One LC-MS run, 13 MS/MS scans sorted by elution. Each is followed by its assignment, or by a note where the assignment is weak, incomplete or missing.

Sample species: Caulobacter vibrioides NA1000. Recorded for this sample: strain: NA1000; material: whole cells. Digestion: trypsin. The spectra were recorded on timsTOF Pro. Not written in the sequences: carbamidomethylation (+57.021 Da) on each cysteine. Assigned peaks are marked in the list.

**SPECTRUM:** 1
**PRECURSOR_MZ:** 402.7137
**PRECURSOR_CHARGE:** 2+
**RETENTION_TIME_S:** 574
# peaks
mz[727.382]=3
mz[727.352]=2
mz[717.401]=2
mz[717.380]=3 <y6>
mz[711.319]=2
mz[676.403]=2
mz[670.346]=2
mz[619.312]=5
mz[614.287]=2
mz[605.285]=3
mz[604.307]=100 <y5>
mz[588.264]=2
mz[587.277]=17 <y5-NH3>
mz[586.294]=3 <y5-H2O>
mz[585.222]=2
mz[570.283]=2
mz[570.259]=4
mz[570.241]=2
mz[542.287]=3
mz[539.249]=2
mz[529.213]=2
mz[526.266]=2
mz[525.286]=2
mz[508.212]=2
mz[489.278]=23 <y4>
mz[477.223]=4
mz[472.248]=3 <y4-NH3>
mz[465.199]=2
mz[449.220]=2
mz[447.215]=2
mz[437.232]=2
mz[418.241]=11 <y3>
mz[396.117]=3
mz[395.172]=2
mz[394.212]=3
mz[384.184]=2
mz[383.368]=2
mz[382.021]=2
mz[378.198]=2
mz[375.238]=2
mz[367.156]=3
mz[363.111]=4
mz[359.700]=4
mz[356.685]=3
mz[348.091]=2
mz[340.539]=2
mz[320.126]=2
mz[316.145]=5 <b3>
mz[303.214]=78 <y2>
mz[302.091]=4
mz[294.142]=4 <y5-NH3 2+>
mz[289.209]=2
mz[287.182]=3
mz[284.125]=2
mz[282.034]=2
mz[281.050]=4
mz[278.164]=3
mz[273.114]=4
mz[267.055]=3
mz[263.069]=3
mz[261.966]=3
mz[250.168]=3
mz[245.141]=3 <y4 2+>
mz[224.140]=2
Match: SLDADKR
Confidence in the match: 98%
Other contenders: none close
Chemical formula: C32H57N11O13
Precursor mass error: -1.1 ppm

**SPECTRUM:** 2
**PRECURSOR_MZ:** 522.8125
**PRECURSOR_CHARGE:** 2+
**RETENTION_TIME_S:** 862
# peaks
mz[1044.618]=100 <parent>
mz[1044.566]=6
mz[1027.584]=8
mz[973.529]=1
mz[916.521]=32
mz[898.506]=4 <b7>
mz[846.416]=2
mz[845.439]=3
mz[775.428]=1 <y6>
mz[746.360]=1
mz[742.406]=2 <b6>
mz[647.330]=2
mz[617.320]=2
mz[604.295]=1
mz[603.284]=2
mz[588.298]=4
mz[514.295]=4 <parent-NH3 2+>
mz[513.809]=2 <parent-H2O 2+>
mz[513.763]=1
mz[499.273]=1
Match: RIEETLRK
Confidence in the match: 90%
Other contenders: none close
Chemical formula: C44H81N15O14
Precursor mass error: +1.6 ppm

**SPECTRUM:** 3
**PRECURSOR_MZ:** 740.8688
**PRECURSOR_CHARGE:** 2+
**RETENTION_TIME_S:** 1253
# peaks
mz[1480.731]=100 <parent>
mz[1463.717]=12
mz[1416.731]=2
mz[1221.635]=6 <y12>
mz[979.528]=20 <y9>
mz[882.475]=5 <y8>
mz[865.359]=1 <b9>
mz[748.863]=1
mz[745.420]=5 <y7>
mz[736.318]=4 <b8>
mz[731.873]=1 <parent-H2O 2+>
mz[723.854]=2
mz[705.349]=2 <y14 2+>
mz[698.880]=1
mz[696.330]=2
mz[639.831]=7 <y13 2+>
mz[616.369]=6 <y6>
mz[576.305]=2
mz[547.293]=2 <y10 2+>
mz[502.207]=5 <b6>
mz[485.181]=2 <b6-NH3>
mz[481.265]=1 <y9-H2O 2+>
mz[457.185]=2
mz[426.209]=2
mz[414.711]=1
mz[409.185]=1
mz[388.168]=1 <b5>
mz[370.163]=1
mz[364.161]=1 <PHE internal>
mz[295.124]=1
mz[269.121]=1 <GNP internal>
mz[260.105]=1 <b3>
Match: AMGAGNPHETGAVLR
Confidence in the match: 99%
Other contenders: none close
Chemical formula: C61H101N21O20S
Precursor mass error: -1.5 ppm

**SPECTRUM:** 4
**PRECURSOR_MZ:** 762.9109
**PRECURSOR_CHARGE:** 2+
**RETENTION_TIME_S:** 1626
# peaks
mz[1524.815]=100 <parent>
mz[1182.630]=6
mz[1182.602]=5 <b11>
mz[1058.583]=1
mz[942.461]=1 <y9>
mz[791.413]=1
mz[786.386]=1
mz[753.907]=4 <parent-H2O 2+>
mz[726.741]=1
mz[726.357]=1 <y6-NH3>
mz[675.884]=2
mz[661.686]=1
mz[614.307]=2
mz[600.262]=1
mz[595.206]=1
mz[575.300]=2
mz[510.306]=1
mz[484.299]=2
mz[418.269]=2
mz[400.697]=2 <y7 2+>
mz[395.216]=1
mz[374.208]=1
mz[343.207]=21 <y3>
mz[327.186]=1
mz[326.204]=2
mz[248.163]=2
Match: EVLQLAAGERDPAR
Confidence in the match: 60%
Other contenders: none close

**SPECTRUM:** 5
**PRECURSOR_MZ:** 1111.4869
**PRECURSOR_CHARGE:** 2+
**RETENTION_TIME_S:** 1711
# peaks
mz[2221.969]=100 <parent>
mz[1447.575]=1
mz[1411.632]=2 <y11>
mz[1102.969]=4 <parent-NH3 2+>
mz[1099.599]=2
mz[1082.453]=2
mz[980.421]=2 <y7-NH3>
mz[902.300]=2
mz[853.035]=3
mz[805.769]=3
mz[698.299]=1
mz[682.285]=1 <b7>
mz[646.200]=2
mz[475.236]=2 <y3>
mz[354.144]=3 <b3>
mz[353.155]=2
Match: HDTAAEGEETALEETYYHR
Confidence in the match: 60%
Other contenders: none close

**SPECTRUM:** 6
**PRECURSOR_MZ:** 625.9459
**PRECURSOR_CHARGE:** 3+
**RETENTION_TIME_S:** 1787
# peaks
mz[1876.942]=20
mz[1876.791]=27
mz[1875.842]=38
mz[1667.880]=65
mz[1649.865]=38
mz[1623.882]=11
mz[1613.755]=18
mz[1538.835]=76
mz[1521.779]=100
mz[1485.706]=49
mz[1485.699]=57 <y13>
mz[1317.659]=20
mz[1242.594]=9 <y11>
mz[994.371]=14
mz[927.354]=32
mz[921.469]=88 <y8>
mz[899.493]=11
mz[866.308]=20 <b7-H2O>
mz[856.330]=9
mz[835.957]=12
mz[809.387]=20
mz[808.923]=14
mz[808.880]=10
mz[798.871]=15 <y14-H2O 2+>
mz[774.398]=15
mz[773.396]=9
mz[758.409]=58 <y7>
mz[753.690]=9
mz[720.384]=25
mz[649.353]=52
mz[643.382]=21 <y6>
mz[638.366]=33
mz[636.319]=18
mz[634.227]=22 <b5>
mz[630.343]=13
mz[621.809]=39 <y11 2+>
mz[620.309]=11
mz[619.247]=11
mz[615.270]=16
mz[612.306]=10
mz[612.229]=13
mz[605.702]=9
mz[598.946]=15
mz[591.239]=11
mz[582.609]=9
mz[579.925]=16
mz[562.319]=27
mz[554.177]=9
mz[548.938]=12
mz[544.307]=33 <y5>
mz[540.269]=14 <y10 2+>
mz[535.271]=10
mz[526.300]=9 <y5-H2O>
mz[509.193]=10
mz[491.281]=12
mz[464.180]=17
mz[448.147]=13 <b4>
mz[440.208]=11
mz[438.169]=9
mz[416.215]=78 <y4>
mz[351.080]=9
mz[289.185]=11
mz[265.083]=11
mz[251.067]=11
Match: NM[+15.9949]EGWYSAYDVKPGDK
Confidence in the match: 99%
Other contenders: none close
Chemical formula: C83H118N20O28S
Precursor mass error: +0.7 ppm

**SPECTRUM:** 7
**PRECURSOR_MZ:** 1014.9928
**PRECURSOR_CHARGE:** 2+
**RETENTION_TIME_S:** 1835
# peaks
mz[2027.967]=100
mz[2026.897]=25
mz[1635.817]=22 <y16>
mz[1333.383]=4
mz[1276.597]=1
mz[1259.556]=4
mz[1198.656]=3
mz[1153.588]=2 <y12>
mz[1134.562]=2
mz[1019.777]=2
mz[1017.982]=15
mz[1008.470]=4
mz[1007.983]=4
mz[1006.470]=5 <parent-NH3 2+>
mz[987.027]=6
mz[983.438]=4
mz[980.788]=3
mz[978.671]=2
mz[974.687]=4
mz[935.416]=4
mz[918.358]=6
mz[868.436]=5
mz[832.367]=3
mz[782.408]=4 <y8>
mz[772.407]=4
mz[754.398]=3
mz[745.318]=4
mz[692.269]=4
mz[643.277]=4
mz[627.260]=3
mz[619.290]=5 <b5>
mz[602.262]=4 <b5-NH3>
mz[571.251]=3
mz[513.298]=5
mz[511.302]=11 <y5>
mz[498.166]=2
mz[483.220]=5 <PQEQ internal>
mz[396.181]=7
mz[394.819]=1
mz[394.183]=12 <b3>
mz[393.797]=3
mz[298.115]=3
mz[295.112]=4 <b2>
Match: M[+15.9949]FVPQEQSGLNEAAPAAPR
Confidence in the match: 90%
Other contenders: none close
Chemical formula: C87H137N25O29S
Precursor mass error: -1.2 ppm

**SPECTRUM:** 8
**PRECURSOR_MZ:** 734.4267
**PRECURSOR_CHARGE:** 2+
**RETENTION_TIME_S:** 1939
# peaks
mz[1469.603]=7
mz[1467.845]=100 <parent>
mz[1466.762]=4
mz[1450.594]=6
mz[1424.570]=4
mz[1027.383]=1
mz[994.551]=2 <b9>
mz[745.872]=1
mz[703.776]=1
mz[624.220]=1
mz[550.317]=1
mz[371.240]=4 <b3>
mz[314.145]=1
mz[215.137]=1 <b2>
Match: LTRPPVCVAVISR
Confidence in the match: 90%
Other contenders: none close
Chemical formula: C64H114N20O17S
Precursor mass error: -0.2 ppm

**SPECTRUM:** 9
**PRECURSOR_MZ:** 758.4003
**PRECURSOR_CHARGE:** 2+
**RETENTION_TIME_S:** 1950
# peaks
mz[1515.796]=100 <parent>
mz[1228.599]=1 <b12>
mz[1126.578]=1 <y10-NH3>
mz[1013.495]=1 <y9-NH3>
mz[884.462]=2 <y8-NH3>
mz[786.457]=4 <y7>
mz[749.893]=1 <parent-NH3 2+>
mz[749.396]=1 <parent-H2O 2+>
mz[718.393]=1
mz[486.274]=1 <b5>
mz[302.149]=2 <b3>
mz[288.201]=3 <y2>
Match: MIGALEDGGRVELR
Confidence in the match: 90%
Other contenders: none close
Chemical formula: C63H110N20O21S
Precursor mass error: -1.0 ppm

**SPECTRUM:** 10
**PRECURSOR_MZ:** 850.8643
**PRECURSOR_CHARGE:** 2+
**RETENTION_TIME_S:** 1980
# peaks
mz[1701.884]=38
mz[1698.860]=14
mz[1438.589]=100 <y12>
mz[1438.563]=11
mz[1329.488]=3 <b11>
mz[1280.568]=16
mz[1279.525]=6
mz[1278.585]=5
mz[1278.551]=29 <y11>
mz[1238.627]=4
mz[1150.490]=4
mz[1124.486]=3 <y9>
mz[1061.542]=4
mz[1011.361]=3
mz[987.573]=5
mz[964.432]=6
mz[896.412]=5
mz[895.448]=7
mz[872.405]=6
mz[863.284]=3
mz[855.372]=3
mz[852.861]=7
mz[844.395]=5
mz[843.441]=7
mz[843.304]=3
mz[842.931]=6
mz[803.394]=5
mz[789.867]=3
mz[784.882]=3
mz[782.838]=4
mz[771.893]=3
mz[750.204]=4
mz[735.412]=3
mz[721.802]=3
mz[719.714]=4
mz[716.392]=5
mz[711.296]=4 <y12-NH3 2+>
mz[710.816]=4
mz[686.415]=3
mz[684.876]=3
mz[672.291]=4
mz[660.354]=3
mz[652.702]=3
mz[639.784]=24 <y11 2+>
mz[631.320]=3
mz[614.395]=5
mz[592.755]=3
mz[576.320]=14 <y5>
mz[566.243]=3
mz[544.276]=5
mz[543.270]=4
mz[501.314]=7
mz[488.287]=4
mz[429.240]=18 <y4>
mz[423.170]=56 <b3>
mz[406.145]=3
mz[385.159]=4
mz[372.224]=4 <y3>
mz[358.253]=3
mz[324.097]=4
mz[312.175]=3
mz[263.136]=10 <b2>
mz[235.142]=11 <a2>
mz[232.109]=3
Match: YVCPGCDCIFGPQK
Confidence in the match: 90%
Other contenders: none close
Chemical formula: C73H109N19O22S3
Precursor mass error: -1.0 ppm

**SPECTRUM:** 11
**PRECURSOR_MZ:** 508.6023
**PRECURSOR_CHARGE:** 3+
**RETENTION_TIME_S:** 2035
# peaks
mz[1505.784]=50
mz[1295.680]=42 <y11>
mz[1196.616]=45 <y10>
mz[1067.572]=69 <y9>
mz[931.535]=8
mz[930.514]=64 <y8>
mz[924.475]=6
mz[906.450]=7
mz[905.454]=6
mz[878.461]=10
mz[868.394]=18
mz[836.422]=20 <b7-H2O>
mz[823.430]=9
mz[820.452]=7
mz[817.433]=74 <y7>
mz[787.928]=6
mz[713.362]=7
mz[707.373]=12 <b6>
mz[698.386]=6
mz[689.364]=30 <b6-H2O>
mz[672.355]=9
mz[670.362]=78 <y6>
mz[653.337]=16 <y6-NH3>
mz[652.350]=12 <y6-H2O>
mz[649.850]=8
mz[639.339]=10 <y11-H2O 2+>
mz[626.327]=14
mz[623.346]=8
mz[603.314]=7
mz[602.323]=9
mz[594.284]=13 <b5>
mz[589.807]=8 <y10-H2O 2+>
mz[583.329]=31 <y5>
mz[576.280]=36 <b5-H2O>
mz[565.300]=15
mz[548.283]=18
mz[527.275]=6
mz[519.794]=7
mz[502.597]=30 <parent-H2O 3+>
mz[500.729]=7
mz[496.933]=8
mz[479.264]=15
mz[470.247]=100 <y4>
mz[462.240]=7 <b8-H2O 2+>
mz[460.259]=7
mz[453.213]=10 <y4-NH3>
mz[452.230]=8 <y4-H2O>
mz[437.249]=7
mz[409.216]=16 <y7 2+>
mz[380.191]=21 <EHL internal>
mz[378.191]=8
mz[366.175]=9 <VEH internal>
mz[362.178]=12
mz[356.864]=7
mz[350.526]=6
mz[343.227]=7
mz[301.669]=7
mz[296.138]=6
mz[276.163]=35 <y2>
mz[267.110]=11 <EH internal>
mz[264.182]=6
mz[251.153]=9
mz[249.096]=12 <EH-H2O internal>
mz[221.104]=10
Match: EVVEHLFSLGHTR
Confidence in the match: 99%
Other contenders: none close
Chemical formula: C68H106N20O20
Precursor mass error: -2.7 ppm

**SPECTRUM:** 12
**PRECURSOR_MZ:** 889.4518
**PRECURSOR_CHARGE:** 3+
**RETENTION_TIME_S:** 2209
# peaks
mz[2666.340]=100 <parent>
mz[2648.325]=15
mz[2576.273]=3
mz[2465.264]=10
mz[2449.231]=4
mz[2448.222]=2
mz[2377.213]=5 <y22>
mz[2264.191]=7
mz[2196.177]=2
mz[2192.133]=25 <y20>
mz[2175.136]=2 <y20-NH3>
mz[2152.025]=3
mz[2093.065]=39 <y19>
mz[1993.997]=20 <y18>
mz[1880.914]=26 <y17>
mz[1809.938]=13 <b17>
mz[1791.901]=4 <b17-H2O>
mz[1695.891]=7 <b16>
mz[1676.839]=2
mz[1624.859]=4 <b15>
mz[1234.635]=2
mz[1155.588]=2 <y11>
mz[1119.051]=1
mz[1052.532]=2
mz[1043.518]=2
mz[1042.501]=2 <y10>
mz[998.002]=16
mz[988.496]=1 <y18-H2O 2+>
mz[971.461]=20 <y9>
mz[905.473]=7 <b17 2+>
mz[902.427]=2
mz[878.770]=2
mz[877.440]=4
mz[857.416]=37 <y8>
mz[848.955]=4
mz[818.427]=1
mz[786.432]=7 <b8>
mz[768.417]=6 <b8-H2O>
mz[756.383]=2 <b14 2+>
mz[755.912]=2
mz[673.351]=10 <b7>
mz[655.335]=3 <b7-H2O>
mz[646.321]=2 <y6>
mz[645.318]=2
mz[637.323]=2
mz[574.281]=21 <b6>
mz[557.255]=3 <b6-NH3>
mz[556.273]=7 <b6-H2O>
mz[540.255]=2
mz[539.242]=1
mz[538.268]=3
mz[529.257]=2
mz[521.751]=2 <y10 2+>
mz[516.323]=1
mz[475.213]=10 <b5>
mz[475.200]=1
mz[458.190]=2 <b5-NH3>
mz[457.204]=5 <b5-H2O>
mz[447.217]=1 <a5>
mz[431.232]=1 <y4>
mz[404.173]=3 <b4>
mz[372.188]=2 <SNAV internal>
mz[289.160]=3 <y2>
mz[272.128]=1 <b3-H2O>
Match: TTSNAVVLPDRLEDIANPNSQAANR
Confidence in the match: 99%
Other contenders: none close
Chemical formula: C110H184N36O41
Precursor mass error: -3.1 ppm

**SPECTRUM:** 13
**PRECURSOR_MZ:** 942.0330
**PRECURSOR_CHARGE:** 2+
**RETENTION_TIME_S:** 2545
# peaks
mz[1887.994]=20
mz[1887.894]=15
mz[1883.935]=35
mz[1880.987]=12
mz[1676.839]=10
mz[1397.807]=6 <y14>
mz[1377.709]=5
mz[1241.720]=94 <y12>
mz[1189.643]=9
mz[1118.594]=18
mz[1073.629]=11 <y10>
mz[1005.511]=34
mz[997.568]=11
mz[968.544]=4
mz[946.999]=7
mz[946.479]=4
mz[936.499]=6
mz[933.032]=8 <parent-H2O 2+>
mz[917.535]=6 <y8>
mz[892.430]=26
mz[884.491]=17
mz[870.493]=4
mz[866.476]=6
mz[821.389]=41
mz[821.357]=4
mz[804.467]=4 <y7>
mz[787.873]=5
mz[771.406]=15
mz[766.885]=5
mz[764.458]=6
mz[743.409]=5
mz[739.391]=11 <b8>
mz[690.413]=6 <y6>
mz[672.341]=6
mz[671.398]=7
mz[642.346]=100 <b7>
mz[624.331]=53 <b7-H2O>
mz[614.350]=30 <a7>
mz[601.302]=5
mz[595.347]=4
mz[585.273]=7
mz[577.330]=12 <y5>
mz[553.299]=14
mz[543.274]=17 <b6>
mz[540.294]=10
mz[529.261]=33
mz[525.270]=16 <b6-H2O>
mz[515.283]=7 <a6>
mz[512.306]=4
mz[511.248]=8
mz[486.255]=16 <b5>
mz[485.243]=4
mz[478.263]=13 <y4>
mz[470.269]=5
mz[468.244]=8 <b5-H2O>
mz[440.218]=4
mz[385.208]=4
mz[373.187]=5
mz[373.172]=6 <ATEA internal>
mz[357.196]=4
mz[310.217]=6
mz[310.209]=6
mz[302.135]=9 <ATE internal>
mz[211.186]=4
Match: LATEAGVPAGVLNIVTTTR
Confidence in the match: 99%
Other contenders: none close
Chemical formula: C82H143N23O27
Precursor mass error: -0.5 ppm